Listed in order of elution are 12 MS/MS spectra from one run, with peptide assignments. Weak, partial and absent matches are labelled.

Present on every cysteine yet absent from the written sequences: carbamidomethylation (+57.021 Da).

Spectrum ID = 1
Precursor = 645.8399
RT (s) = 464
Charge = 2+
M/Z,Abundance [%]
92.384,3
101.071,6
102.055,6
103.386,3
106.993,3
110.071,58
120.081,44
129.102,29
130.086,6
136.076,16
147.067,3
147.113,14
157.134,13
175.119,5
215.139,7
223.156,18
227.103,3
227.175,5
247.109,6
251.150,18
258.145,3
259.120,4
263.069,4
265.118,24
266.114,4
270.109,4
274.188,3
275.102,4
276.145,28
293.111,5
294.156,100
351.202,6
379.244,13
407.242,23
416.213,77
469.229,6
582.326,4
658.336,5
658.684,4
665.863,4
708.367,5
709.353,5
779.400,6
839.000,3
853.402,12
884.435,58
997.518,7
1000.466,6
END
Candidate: GVHLPELEPGDK (good, 90%)
Precursor error: +2.9 ppm
Bonds covered: 5 of 11
Annotated peaks: 147.113: y1; 416.213: y4; 658.336: y6; 884.435: y8; 997.518: y9; 294.156: b3; 407.242: b4; 130.086: y1-NH3; 276.145: b3-H2O; 129.102: a2; 379.244: a4; 223.156: HL-CO internal; 227.103: PE internal; 251.150: HL internal; 270.109: PGD internal; 469.229: PELE internal; 102.055: Imm-E; 110.071: Imm-H

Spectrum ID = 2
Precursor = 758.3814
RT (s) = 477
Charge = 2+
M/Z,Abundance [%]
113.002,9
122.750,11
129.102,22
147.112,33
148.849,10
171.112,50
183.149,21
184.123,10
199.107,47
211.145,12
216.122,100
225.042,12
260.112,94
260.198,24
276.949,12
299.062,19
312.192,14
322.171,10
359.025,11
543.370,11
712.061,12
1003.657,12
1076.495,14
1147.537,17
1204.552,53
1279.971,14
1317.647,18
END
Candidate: TPLGASEEDNIEIK (good, 90%)
Precursor error: +1.2 ppm
Bonds covered: 6 of 13
Annotated peaks: 147.112: y1; 260.198: y2; 1076.495: y9; 1147.537: y10; 1204.552: y11; 1317.647: y12; 199.107: b2; 312.192: b3; 129.102: y1-H2O; 171.112: a2; 183.149: PL-CO internal; 211.145: PL internal

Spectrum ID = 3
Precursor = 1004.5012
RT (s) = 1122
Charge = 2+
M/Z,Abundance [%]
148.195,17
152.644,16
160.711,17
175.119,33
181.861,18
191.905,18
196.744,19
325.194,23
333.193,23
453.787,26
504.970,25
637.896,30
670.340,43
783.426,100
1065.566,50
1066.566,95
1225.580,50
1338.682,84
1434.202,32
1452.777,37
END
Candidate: FQGSHLLCPGCGHGIIVR (tentative, 60%)
Annotated peaks: 175.119: y1; 1065.566: y10; 1225.580: y11; 1338.682: y12; 670.340: b6; 783.426: b7

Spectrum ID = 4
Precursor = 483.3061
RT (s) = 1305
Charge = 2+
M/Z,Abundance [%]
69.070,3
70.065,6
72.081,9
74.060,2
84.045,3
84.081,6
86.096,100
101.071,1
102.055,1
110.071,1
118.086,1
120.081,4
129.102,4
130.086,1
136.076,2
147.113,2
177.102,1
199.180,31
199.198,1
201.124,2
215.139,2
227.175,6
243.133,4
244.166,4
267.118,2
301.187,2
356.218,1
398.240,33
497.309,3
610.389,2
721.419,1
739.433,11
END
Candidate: IIELVPGPK (firm, 99%)
Precursor error: +2.0 ppm
Bonds covered: 7 of 8
Annotated peaks: 147.113: y1; 244.166: y2; 301.187: y3; 398.240: y4; 497.309: y5; 610.389: y6; 739.433: y7; 227.175: b2; 356.218: b3; 129.102: y1-H2O; 130.086: y1-NH3; 721.419: y7-H2O; 199.180: a2; 215.139: IE-CO internal; 243.133: IE internal; 70.065: Imm-P; 72.081: Imm-V; 84.045: Imm-E-H2O; 84.081: Imm-K-NH3; 86.096: Imm-L/I; 102.055: Imm-E

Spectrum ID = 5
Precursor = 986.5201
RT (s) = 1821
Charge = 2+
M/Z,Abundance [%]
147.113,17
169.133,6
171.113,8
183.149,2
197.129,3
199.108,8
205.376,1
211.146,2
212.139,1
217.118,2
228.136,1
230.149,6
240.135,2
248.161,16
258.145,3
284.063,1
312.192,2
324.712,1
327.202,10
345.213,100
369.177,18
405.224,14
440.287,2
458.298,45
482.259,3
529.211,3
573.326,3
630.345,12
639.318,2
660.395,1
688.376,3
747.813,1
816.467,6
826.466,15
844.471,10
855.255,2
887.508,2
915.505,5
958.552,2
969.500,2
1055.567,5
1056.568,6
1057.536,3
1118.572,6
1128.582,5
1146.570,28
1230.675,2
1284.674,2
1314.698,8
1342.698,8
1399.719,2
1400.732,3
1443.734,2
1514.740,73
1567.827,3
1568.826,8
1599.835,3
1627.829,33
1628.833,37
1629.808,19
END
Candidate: FTRPSVGVAACPVGDLPTK (firm, 99%)
Precursor error: +0.4 ppm
Bonds covered: 11 of 18
Annotated peaks: 147.113: y1; 248.161: y2; 345.213: y3; 458.298: y4; 573.326: y5; 630.345: y6; 826.466: y8; 1057.536: y10; 1128.582: y11; 1284.674: y13; 1567.827: y16; 405.224: b3; 688.376: b6; 844.471: b8; 915.505: b9; 1146.570: b11; 1342.698: b13; 1399.719: b14; 1514.740: b15; 1627.829: b16; 230.149: y2-H2O; 327.202: y3-H2O; 440.287: y4-H2O; 887.508: a9; 1118.572: a11; 1314.698: a13; 1599.835: a16; 169.133: PV-CO internal; 171.113: VA internal; 183.149: LP-CO internal; 197.129: PV internal; 199.108: PT internal; 211.146: LP internal; 228.136: GVA internal; 312.192: LPT internal; 369.177: PVGD internal; 482.259: PVGDL internal; 1400.732: b14 iso1; 1628.833: b16 iso1

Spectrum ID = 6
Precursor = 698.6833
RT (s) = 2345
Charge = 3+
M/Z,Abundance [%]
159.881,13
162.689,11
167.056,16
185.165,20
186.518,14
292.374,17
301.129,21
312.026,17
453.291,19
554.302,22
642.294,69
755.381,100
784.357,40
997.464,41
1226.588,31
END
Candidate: HYQVNIITQNVDDLHER (good, 90%)
Precursor error: -0.5 ppm
Bonds covered: 7 of 16
Annotated peaks: 554.302: y4; 784.357: y6; 997.464: y8; 1226.588: y10; 301.129: b2; 642.294: b5; 755.381: b6

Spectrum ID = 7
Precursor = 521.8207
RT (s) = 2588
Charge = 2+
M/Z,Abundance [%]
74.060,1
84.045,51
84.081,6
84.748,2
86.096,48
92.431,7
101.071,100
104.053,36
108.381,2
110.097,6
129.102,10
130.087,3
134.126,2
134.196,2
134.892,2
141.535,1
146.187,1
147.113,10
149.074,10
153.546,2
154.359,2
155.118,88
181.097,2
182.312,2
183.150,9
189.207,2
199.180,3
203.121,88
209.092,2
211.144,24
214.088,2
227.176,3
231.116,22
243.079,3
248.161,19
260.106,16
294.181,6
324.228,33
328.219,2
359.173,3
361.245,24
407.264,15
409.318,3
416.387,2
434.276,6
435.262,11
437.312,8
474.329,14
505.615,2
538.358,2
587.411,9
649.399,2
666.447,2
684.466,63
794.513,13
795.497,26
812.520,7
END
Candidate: VMQPLLLTK (firm, 99%)
Precursor error: +1.2 ppm
Bonds covered: 7 of 8
Annotated peaks: 147.113: y1; 248.161: y2; 361.245: y3; 474.329: y4; 587.411: y5; 684.466: y6; 812.520: y7; 231.116: b2; 359.173: b3; 129.102: y1-H2O; 130.087: y1-NH3; 794.513: y7-H2O; 795.497: y7-NH3; 203.121: a2; 183.150: PL-CO internal; 199.180: LL-CO internal; 211.144: PL internal; 227.176: LL internal; 260.106: MQ internal; 324.228: PLL internal; 437.312: PLLL internal; 538.358: PLLLT internal; 74.060: Imm-T; 84.045: Imm-Q-NH3; 84.081: Imm-K-NH3; 86.096: Imm-L/I; 101.071: Imm-Q; 104.053: Imm-M

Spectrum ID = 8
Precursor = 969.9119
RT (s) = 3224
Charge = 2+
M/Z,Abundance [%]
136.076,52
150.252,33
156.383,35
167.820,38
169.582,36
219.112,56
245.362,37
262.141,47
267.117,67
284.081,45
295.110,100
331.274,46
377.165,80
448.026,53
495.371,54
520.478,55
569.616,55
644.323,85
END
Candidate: YMVENDWEDNPGINDK (tentative, 60%)
Annotated peaks: 262.141: y2; 295.110: b2; 267.117: a2; 136.076: Imm-Y

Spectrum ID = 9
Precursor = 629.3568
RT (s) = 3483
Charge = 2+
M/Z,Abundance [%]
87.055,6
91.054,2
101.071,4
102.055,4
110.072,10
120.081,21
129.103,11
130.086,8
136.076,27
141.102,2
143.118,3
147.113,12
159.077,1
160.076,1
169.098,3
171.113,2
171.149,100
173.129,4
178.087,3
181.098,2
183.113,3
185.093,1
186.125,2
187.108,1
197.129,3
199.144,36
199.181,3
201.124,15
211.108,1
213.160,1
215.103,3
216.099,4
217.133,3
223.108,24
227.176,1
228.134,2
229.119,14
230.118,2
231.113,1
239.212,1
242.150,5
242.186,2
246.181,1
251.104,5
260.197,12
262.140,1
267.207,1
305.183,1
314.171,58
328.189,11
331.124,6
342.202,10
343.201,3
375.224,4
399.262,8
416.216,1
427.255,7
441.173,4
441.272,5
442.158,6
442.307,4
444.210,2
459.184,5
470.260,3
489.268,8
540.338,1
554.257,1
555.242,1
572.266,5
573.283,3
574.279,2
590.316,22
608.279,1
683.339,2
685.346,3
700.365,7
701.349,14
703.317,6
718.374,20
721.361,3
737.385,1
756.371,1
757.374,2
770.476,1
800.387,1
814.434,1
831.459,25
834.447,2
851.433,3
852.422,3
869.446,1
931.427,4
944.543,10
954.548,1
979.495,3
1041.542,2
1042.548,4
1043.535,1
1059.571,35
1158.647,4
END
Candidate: VVDLLQTNDLK (firm, 99%)
Precursor error: +1.1 ppm
Bonds covered: 10 of 10
Annotated peaks: 147.113: y1; 260.197: y2; 375.224: y3; 489.268: y4; 590.316: y5; 718.374: y6; 831.459: y7; 944.543: y8; 1059.571: y9; 1158.647: y10; 199.144: b2; 314.171: b3; 427.255: b4; 540.338: b5; 129.103: y1-H2O; 130.086: y1-NH3; 242.186: y2-H2O; 573.283: y5-NH3; 700.365: y6-H2O; 701.349: y6-NH3; 814.434: y7-NH3; 1042.548: y9-NH3; 171.149: a2; 399.262: a4; 187.108: VD-CO internal; 199.181: LL-CO internal; 201.124: DL-CO internal; 215.103: VD internal; 216.099: TN internal; 227.176: LL internal; 229.119: DL internal; 242.150: LQ internal; 328.189: VDL internal; 331.124: TND internal; 342.202: DLL internal; 441.272: VDLL internal; 444.210: TNDL internal; 459.184: QTND internal; 470.260: DLLQ internal; 87.055: Imm-N; 101.071: Imm-Q

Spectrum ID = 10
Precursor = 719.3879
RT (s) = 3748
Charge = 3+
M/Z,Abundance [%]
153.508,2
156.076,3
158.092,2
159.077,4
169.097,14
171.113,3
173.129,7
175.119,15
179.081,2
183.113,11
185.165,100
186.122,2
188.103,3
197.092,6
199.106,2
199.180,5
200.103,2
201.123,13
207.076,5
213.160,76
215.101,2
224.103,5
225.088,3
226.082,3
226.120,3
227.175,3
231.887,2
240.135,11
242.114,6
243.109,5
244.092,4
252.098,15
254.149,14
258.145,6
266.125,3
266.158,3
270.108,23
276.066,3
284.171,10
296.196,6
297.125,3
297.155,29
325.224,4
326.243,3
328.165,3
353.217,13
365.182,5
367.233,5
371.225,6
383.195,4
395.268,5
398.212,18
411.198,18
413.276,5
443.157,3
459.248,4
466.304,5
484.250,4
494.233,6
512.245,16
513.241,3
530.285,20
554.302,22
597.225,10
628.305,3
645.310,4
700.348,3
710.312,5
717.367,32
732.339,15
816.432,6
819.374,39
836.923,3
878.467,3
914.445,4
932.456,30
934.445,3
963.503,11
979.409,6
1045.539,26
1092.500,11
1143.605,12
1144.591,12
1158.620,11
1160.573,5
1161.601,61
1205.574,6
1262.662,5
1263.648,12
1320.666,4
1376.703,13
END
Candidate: VIISAPAQNTPTFVYGVNHK (firm, 99%)
Precursor error: -0.3 ppm
Bonds covered: 13 of 19
Annotated peaks: 284.171: y2; 398.212: y3; 554.302: y5; 717.367: y6; 816.432: y7; 963.503: y8; 1161.601: y10; 1262.662: y11; 1376.703: y12; 836.923: y15++; 213.160: b2; 326.243: b3; 413.276: b4; 700.348: y6-NH3; 1143.605: y10-H2O; 1144.591: y10-NH3; 395.268: b4-H2O; 466.304: b5-H2O; 185.165: a2; 159.077: SA internal; 169.097: AP internal; 171.113: TP-CO internal; 173.129: IS-CO internal; 183.113: IS-H2O internal; 199.106: TP internal; 199.180: II-CO internal; 200.103: AQ internal; 201.123: IS internal; 227.175: II internal; 240.135: APA internal; 243.109: QN internal; 297.155: PAQ internal; 411.198: PAQN internal; 512.245: PAQNT internal

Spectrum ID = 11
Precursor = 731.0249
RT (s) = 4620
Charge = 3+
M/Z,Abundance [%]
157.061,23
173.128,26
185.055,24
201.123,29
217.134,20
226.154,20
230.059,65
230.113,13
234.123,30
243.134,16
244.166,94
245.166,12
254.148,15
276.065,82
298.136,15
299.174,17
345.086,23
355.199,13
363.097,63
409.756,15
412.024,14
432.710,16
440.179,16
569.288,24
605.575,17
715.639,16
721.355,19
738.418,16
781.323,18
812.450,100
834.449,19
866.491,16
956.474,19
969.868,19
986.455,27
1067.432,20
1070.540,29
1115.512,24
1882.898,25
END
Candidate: CDSLELFQKEEPITQEPK (good, 90%)
Precursor error: +0.6 ppm
Bonds covered: 5 of 17
Annotated peaks: 244.166: y2; 812.450: y7; 1070.540: y9; 276.065: b2; 363.097: b3; 226.154: y2-H2O; 355.199: y3-H2O; 345.086: b3-H2O; 569.288: PITQE internal

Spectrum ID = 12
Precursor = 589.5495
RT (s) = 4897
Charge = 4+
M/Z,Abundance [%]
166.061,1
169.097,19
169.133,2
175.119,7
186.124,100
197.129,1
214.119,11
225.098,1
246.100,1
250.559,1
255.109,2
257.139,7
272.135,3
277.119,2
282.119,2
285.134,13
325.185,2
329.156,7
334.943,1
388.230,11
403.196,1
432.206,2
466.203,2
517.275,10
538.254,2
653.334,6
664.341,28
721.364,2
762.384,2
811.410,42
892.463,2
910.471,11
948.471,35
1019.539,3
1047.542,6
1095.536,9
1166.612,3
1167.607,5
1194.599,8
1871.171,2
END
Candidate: NVGDRPVQIGSHFHFFEVNR (good, 90%)
Precursor error: +0.9 ppm
Bonds covered: 8 of 19
Annotated peaks: 175.119: y1; 388.230: y3; 517.275: y4; 664.341: y5; 811.410: y6; 948.471: y7; 1095.536: y8; 214.119: b2; 272.135: y2-NH3; 721.364: b7-NH3; 186.124: a2; 169.133: PV-CO internal; 197.129: PV internal; 225.098: SH internal; 257.139: HF-CO internal; 277.119: FE internal; 282.119: GSH internal; 285.134: HF internal; 325.185: PVQ internal; 329.156: GDR internal; 432.206: FHF internal

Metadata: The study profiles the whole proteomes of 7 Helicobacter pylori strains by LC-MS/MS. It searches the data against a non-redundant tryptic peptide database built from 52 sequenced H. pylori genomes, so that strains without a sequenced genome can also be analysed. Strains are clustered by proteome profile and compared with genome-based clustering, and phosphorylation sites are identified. Recorded for this sample: organism: Helicobacter pylori. Enzymatic digestion was performed using trypsin.